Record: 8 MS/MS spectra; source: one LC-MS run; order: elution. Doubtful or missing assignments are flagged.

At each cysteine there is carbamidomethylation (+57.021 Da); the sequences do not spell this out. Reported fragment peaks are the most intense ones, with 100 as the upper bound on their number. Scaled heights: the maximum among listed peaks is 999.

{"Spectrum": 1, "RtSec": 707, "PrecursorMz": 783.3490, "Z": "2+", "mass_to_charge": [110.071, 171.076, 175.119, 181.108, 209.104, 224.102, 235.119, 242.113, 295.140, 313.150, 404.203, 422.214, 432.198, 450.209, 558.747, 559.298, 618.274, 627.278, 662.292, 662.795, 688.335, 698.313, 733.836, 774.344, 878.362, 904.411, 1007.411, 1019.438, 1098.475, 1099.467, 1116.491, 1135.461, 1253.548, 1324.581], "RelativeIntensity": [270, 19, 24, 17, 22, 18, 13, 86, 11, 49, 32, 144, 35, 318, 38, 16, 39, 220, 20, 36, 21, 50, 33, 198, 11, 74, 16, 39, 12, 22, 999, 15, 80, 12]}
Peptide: (ac)-GAAAHPDSEEQQQR, 99%
Modifications: acetylation on the N-terminus
Source protein: Talin-1 (TLN1, Q9Y490)
Protein's organism: Homo sapiens
Neutral mass: 1564.683 Da
Residues the ladder does not order: S8-E9
Annotated peaks:
H immonium	110.071
b2	171.076
y1	175.119
internal AH-CO	181.108
internal AH	209.104
b3-H2O	224.102
internal HP	235.119
b3	242.113
b4-H2O	295.140
b4	313.150
a5	422.214
b5-H2O	432.198
b5	450.209
y9(2+)	558.747
y4	559.298
y10-H2O(2+)	618.274
y10(2+)	627.278
b7	662.292
y11(2+)	662.795
y5	688.335
y12(2+)	698.313
y13(2+)	733.836
precursor-H2O(2+)	774.344
b9	878.362
y7	904.411
b10	1007.411
y8	1019.438
y9-H2O	1098.475
y9-NH3	1099.467
y9	1116.491
b11	1135.461
y10	1253.548
y11	1324.581

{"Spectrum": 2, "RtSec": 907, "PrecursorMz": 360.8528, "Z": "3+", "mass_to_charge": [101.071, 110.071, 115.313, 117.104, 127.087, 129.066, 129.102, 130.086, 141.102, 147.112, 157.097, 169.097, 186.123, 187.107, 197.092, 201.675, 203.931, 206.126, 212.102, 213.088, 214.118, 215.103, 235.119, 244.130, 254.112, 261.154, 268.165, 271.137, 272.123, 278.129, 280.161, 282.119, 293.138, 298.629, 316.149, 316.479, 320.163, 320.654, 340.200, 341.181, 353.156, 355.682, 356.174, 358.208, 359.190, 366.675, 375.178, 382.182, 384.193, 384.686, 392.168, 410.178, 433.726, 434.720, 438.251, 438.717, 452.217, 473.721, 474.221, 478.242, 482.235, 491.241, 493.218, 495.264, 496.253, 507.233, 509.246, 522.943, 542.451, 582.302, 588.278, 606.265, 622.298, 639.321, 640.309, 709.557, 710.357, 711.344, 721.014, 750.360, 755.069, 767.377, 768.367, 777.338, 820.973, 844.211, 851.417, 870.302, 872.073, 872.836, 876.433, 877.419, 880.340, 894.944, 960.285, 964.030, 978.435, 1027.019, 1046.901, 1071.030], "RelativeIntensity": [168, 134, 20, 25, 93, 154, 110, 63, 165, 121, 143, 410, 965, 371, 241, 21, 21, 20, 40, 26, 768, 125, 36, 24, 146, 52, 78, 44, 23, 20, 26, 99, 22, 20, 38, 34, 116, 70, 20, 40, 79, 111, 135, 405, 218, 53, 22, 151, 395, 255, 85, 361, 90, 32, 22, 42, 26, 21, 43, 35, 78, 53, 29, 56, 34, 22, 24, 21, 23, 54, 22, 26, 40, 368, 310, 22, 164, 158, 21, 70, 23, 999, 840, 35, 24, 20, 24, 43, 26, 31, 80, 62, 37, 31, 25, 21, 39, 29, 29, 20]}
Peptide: VN(deam)VGAGSHPNK, 99%
Modifications: deamidation on N2
Source protein: Filamin-A (FLNA, P21333)
Protein's organism: Homo sapiens
Neutral mass: 1079.537 Da
Residues the ladder does not order: none
Annotated peaks:
H immonium	110.071
y1-H2O	129.102
y1-NH3	130.086
y1	147.112
a2	187.107
b2-H2O	197.092
b2	215.103
y2-NH3	244.130
y2	261.154
internal N(deam)VG	272.123
internal GSH	282.119
y6(2+)	320.163
y3-H2O	340.200
y3-NH3	341.181
internal AGSH	353.156
y7(2+)	355.682
y3	358.208
y8(2+)	384.193
y9(2+)	433.726
y4-NH3	478.242
y10-H2O(2+)	482.235
y10(2+)	491.241
y4	495.264
y5	582.302
y6-NH3	622.298
y6	639.321
y7	710.357
y8	767.377

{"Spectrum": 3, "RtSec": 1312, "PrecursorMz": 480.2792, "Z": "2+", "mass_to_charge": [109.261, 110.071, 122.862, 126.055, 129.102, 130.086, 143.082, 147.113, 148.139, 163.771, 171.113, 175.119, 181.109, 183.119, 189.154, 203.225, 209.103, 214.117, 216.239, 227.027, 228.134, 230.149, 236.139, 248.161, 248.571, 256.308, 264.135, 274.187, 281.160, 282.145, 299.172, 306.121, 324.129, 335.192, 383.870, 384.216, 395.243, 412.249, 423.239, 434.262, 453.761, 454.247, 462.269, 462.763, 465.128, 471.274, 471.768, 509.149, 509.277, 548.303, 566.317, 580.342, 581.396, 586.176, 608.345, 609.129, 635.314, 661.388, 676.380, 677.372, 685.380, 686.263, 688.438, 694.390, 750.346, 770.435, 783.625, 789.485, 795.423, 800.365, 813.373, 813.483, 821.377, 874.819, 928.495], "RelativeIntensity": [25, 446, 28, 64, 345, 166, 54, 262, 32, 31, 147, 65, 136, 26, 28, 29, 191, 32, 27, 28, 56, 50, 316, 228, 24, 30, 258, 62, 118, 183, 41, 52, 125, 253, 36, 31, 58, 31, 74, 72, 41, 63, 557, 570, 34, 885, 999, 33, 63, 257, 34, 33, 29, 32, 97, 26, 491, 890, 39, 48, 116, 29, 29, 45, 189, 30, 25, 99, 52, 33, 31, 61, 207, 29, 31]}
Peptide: (ac)-QKLNVSTK, 99%
Modifications: acetylation on the N-terminus
Source protein: Myosin-11 (MYH11, P35749)
Protein's organism: Homo sapiens
Neutral mass: 958.544 Da
Residues the ladder does not order: none
Annotated peaks:
y1-H2O	129.102
y1-NH3	130.086
a1	143.082
y1	147.113
internal NV	214.117
internal LN	228.134
y2-H2O	230.149
y2	248.161
b2-H2O	281.160
b2-NH3	282.145
b2	299.172
y3	335.192
y7(2+)	395.243
b3	412.249
y4	434.262
precursor-H2O(2+)	471.274
precursor-NH3(2+)	471.768
b4-NH3	509.277
y5	548.303
b5-NH3	608.345
y6	661.388
b6-H2O	694.390
y7	789.485

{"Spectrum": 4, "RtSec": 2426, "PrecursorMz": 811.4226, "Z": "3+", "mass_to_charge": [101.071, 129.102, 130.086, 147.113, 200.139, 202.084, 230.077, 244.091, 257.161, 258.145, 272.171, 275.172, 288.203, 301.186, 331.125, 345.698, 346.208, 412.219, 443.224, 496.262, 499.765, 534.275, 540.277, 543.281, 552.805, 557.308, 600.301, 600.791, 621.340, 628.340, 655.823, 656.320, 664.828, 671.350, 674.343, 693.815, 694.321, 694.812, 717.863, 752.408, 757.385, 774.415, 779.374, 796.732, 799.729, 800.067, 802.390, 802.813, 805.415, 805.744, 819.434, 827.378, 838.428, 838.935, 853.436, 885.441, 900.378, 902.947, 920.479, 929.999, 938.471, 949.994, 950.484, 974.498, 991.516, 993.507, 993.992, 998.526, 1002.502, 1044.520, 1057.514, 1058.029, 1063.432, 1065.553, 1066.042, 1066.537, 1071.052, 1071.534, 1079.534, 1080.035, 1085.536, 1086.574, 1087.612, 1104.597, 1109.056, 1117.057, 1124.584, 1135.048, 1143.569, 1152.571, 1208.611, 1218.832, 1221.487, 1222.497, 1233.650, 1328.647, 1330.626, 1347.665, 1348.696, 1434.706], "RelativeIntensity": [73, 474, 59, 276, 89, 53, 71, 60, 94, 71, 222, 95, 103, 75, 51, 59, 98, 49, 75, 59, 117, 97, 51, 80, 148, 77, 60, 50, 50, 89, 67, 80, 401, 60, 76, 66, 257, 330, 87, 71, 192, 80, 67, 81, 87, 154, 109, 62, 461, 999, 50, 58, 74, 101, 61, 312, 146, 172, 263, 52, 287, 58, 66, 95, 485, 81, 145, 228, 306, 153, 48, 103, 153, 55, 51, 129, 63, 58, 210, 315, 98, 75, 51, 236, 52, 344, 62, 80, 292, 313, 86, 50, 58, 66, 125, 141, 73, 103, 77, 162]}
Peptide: KATQQAEQLSNELATERSTAQK, 90%
Modifications: none
Source protein: Myosin-11 (MYH11, P35749)
Protein's organism: Homo sapiens
Neutral mass: 2431.246 Da
Residues the ladder does not order: none
Annotated peaks:
Q immonium	101.071
y1-H2O	129.102
y1-NH3	130.086
y1	147.113
b2	200.139
internal SN	202.084
internal NE	244.091
y2-H2O	257.161
y2-NH3	258.145
y2	275.172
b3	301.186
internal SNE	331.125
y6(2+)	345.698
y3	346.208
b4-NH3	412.219
b8(2+)	443.224
y9(2+)	496.262
b9(2+)	499.765
b10-H2O(2+)	534.275
b5-NH3	540.277
b10(2+)	543.281
y10(2+)	552.805
b5	557.308
b11(2+)	600.301
b6	628.340
b12-H2O(2+)	655.823
b12-NH3(2+)	656.320
b12(2+)	664.828
y12(2+)	674.343
y13(2+)	717.863
b7	757.385
y14(2+)	774.415
precursor-H2O(3+)	805.415
precursor-NH3(3+)	805.744
y7	819.434
y15(2+)	838.428
y15(2+) 13C	838.935
b8	885.441
y16(2+)	902.947
y8	920.479
y17(2+)	938.471
b17(2+)	949.994
y9-NH3	974.498
y9	991.516
b18(2+)	993.507
y18-NH3(2+)	993.992
b9	998.526
y18(2+)	1002.502
y19-H2O(2+)	1057.514
y19-NH3(2+)	1058.029
y19(2+)	1066.537
b20(2+)	1079.534
b20(2+) 13C	1080.035
y10-H2O	1086.574
y10	1104.597
y20(2+)	1117.057
b21-NH3(2+)	1135.048
b21(2+)	1143.569
y21(2+)	1152.571
y11	1233.650
b12	1328.647
y12	1347.665
y13	1434.706

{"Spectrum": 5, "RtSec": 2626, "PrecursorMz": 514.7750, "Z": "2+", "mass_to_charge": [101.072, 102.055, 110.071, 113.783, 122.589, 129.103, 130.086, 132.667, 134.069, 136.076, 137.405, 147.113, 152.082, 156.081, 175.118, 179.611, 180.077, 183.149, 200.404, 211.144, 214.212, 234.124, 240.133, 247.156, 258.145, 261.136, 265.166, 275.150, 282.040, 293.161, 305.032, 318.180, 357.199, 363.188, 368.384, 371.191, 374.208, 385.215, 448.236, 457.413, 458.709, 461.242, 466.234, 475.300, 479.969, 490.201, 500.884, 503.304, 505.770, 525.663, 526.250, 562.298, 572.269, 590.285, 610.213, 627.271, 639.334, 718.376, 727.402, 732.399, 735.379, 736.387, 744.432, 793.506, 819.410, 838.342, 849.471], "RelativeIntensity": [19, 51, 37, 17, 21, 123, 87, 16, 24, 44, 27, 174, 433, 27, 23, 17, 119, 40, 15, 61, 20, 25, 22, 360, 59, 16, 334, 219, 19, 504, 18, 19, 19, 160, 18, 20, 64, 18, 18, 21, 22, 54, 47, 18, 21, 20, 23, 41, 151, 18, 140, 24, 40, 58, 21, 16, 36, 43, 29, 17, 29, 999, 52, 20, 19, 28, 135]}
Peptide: (ac)-HLPIYSEK, 99%
Modifications: acetylation on the N-terminus
Source protein: Myosin-11 (MYH11, P35749)
Protein's organism: Homo sapiens
Neutral mass: 1027.535 Da
Residues the ladder does not order: S6-E7
Annotated peaks:
E immonium	102.055
H immonium	110.071
y1-H2O	129.103
y1-NH3	130.086
Y immonium	136.076
y1	147.113
a1	152.082
b1	180.077
internal LP-CO	183.149
internal LP	211.144
y2-H2O	258.145
a2	265.166
b2-H2O	275.150
b2	293.161
y3	363.188
internal PIY	374.208
internal PIYS	461.242
precursor-H2O(2+)	505.770
y4	526.250
internal PIYSE	590.285
y5	639.334
y6-H2O	718.376
b6-H2O	735.379
y6	736.387
y7	849.471

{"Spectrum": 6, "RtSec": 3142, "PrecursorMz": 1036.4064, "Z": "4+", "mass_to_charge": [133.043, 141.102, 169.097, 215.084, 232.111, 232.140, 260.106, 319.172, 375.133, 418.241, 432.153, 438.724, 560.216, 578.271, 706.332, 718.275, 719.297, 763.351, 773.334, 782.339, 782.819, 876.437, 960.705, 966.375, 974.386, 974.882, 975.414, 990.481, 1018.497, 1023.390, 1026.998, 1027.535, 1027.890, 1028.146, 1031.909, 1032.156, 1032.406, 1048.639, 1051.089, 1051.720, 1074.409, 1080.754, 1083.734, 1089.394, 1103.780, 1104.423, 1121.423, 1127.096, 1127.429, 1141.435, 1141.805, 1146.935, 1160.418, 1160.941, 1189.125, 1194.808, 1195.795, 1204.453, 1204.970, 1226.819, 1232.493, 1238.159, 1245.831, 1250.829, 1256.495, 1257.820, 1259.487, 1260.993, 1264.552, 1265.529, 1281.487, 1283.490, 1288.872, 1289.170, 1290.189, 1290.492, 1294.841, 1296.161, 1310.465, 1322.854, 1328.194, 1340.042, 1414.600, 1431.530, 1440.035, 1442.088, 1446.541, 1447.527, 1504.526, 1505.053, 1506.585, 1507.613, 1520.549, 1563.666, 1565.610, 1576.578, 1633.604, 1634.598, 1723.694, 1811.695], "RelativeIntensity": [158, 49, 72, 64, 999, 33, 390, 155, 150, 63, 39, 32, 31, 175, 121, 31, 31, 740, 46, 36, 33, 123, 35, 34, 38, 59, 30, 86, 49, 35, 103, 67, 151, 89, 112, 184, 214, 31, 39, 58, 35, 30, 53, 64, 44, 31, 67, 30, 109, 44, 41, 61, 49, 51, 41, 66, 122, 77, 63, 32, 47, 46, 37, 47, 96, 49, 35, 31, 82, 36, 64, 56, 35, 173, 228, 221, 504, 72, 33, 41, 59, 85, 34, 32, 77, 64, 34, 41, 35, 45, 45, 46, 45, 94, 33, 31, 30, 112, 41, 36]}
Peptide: CVDGQCICHEGFTGLDCGQHSCPSDCNNLGQCVSGR at M+1, 70%; or CVDGQ(deam)CICHEGFTGLDCGQHSCPSDCNNLGQCVSGR, 15%
Source protein: Tenascin (TNC, P24821)
Protein's organism: Homo sapiens
Neutral mass: 4141.596 Da (M+1 peak)
Annotated peaks (top candidate):
a1	133.043
a2	232.111
y2	232.140
b2	260.106
y3	319.172
b3	375.133
y4	418.241
b4	432.153
y8(2+)	438.724
b5	560.216
y5	578.271
y6	706.332
y7	763.351
y14-H2O(2+)	773.334
y14(2+)	782.339
y8	876.437
y17(2+)	974.386
y17(2+) 13C	974.882
y9	990.481
precursor-NH3(4+)	1031.909
precursor-NH3(4+) 13C	1032.156
precursor-NH3(4+) 13C2	1032.406
b28(3+)	1089.394
y29(3+)	1103.780
b29(3+)	1127.096
b29(3+) 13C	1127.429
y20(2+)	1146.935
y31(3+)	1194.808
y21(2+)	1204.453
y33(3+)	1256.495
y22(2+)	1260.993
y11	1264.552
b22-NH3(2+)	1281.487
y34(3+)	1294.841
y24(2+)	1340.042
y26(2+)	1442.088
b12-NH3	1446.541
y27(2+)	1506.585
y14	1563.666
b27(2+)	1576.578
b28(2+)	1633.604
y15	1723.694

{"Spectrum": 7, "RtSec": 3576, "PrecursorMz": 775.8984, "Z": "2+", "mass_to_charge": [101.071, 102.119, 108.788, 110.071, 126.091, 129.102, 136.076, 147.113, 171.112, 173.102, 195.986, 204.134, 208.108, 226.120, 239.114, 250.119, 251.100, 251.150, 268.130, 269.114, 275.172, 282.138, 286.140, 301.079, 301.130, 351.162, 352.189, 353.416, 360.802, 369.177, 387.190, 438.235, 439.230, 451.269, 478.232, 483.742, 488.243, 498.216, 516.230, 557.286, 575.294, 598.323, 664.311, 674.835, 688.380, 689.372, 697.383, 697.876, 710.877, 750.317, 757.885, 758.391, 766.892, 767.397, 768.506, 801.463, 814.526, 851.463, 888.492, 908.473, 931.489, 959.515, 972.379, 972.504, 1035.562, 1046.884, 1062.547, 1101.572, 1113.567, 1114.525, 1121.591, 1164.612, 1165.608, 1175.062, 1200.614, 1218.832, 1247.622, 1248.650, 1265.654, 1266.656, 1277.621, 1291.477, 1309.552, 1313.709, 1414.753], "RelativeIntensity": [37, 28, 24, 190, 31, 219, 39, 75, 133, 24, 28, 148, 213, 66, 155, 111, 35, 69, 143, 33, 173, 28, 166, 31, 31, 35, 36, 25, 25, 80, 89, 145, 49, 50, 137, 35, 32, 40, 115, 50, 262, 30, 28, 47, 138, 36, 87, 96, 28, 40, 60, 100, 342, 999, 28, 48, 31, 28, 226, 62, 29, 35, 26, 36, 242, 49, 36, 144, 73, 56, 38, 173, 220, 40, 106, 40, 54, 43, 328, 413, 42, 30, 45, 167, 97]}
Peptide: (ac)-DKTEFSIIHYAGK, 99%
Modifications: acetylation on the N-terminus
Source protein: Myosin-11 (MYH11, P35749)
Protein's organism: Homo sapiens
Neutral mass: 1549.782 Da
Residues the ladder does not order: none
Annotated peaks:
H immonium	110.071
y1-H2O	129.102
Y immonium	136.076
y1	147.113
y2	204.134
internal IH	251.150
b2-H2O	268.130
b2-NH3	269.114
y3	275.172
b2	286.140
internal HY	301.130
b3-H2O	369.177
b3	387.190
y4	438.235
internal SIIH	451.269
b4-H2O	498.216
b4	516.230
b9(2+)	557.286
y5	575.294
y6	688.380
y12(2+)	697.383
precursor-H2O(2+)	766.892
y7	801.463
y8	888.492
y9	1035.562
b9	1113.567
y10	1164.612
y10 13C	1165.608
y11	1265.654
y11 13C	1266.656

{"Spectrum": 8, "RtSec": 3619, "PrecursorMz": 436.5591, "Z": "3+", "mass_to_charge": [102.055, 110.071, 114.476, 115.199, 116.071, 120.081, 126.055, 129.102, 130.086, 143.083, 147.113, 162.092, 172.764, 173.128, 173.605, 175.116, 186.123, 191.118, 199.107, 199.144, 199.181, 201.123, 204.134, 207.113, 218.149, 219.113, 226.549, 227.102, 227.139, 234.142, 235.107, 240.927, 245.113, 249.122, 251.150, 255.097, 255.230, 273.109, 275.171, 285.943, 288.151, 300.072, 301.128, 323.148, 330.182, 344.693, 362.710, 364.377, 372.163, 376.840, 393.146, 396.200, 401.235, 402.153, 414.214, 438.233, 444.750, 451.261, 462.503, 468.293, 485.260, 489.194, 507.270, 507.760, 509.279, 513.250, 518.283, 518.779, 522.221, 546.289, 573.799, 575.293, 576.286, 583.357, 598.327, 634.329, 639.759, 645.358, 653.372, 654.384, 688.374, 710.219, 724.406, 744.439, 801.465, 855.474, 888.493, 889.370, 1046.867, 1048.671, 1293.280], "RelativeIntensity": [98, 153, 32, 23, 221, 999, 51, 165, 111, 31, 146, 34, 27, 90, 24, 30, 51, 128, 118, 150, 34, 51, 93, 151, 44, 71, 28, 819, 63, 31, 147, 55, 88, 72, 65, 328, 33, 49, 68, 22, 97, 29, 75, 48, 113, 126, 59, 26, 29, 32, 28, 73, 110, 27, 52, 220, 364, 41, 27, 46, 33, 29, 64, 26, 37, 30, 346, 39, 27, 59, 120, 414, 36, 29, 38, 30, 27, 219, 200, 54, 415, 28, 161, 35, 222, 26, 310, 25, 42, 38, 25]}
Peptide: (ac)-TEFSIIHYAGK, 99%
Modifications: acetylation on the N-terminus
Source protein: Myosin-11 (MYH11, P35749)
Protein's organism: Homo sapiens
Neutral mass: 1306.655 Da
Residues the ladder does not order: T1-E2
Annotated peaks:
E immonium	102.055
H immonium	110.071
a1	116.071
F immonium	120.081
y1-H2O	129.102
y1-NH3	130.086
y1	147.113
internal SI-CO	173.128
y2-H2O	186.123
internal SI	201.123
y2	204.134
internal FS-CO	207.113
internal FS	235.107
a2	245.113
internal IH	251.150
b2-H2O	255.097
b2	273.109
y3	275.171
y5(2+)	288.151
internal HY	301.128
y6(2+)	344.693
internal HYA	372.163
y7(2+)	401.235
internal IHY	414.214
y4	438.233
y8(2+)	444.750
b4-H2O	489.194
y9-H2O(2+)	509.279
y9(2+)	518.283
y10-H2O(2+)	573.799
y5	575.293
y6	688.374
y7	801.465
y8	888.493

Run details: The sample analysed here came from Homo sapiens. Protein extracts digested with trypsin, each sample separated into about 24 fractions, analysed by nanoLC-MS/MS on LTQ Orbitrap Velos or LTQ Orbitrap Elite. The peptides come from proteins digested with trypsin. Dissociation method: HCD.